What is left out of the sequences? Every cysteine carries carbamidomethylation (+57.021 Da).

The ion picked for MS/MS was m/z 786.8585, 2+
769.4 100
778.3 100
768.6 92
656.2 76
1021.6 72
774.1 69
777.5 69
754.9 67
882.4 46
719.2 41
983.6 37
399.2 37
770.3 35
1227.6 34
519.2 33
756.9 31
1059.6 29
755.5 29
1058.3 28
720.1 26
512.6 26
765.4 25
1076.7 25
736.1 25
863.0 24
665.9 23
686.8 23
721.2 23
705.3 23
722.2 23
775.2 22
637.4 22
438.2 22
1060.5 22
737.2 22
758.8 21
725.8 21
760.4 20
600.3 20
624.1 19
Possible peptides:
1) PTM(ox)EDTYSIDVASK, highly likely
Modified residues: oxidation on M3 | Chemical formula: C66H105N15O27S | Explained intensity: 19% | Bonds covered: 5 of 13 | Observed mass: 1571.702 Da | Residues whose order the peaks leave open: P1-M3, E4-D5, S8-I9, D10-K14
Assignments:
769.4 100 <?>
778.3 100 <prec-H2O++>
768.6 92 <?>
656.2 76 <?>
1021.6 72 <?>
774.1 69 <?>
777.5 69 <?>
754.9 67 <?>
882.4 46 <y8>
719.2 41 <y7>
983.6 37 <y9>
399.2 37 <?>
770.3 35 <?>
1227.6 34 <y11>
519.2 33 <y5>
756.9 31 <?>
1059.6 29 <?>
755.5 29 <?>
1058.3 28 <?>
720.1 26 <?>
512.6 26 <?>
765.4 25 <?>
1076.7 25 <?>
736.1 25 <?>
863.0 24 <?>
665.9 23 <?>
686.8 23 <?>
721.2 23 <?>
705.3 23 <?>
722.2 23 <?>
775.2 22 <?>
637.4 22 <?>
438.2 22 <?>
1060.5 22 <?>
737.2 22 <?>
758.8 21 <?>
725.8 21 <?>
760.4 20 <?>
600.3 20 <?>
624.1 19 <?>

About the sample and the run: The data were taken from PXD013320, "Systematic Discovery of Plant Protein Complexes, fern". Sample: Ceratopteris richardii. Proteolytic enzyme: trypsin. The measurements were made on Orbitrap Fusion. Fragment masses are of low resolution, good to about 0.5 m/z.